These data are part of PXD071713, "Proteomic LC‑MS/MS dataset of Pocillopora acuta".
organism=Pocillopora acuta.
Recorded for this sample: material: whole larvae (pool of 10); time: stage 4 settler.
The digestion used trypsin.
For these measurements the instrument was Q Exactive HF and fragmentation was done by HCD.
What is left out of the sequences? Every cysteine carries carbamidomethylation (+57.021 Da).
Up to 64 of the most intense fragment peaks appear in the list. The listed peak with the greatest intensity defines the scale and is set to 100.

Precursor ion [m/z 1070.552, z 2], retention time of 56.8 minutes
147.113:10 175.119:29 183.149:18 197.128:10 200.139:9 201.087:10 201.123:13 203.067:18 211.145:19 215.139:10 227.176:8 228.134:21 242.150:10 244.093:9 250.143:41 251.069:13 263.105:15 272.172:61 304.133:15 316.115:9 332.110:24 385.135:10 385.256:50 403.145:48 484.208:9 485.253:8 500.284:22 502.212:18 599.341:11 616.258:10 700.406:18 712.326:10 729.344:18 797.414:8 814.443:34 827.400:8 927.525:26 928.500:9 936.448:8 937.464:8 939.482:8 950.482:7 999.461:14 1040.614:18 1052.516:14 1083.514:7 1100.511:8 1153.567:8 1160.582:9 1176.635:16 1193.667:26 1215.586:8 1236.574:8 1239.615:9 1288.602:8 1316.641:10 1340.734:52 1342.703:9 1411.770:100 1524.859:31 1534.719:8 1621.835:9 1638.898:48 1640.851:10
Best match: SDEAVNLAFH[Oxidation]ILNTVDIPR, probability 0.90
PTMs: oxidation on H10 | Molecular formula: C94H150N26O31 | Theoretical neutral mass: 2139.0960 Da | Intensity explained: 71% | Backbone bonds with an ion: 16 of 18 | Neutral mass: 2139.089 Da
Matched peaks: 1411.77 -> y12, 272.17 -> y2, 1340.73 -> y11, 385.26 -> y3, 403.15 -> b4, 1638.90 -> y14, 814.44 -> y7, 1524.86 -> y13, 175.12 -> y1, 927.53 -> y8, 1193.67 -> y10, 332.11 -> b3, 500.28 -> y4, 228.13 -> int NL, 211.15 -> int IP, 729.34 -> b7, 203.07 -> b2, 700.41 -> y6, 1040.61 -> y9, 183.15 -> int IP-28, 502.21 -> b5, 1176.64 -> y10-17, 201.12 -> int TV, 385.14 -> b4-18, 201.09 -> int EA, 616.26 -> b6, 200.14 -> int NL-28, 316.12 -> int DEA, 484.21 -> b5-18, 485.25 -> int LAFH[Oxidation], 797.41 -> y7-17, 1100.51 -> b10, 227.18 -> int IL